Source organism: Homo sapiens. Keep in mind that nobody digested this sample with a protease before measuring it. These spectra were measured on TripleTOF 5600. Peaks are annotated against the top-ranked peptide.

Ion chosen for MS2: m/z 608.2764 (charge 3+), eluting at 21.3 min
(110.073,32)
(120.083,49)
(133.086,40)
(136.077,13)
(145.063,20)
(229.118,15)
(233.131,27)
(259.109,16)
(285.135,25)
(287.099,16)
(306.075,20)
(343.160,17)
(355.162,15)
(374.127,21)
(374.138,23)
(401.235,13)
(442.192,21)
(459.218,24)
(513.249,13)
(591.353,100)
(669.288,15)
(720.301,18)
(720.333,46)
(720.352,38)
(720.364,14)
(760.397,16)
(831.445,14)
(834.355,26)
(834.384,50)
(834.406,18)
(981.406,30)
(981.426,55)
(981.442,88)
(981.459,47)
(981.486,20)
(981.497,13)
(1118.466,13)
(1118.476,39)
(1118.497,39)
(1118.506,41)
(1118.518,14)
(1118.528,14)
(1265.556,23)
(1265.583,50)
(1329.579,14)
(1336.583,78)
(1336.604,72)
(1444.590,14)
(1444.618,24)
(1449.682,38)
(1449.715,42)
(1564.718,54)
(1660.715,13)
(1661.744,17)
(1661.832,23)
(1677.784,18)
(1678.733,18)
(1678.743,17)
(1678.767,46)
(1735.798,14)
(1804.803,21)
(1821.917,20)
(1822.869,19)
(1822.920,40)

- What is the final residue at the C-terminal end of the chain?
  G = glycine.

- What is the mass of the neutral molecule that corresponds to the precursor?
  It comes to 1821.807 Da, via (m/z − 1.00728) × 3.

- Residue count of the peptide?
  Residue count: 16.

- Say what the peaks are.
  y_6 (720.333), y_7 (834.384), y_8 (981.442), y_9 (1118.497), y_10 (1265.583), y_11 (1336.604), y_12 (1449.682), y_13 (1564.718), y_14 (1678.767), y_15 (1735.798), b_2 (145.063), b_4 (374.127), y_14-NH3 (1661.744), GND internal (287.099), NDI internal (343.160), imm H (110.073), imm F (120.083)

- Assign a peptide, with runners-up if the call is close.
  SGNDIAFHFNPRFEDG (confidence 0.99)

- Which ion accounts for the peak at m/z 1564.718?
  Ion: y_13. m/z: 1564.718. Corresponds to the last 13 residues (DIAFHFNPRFEDG), charge 1+.

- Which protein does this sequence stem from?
  Galectin-9B (LGALS9B, Q3B8N2), residues 54 to 69 (not unique: other genes encoding it, 2).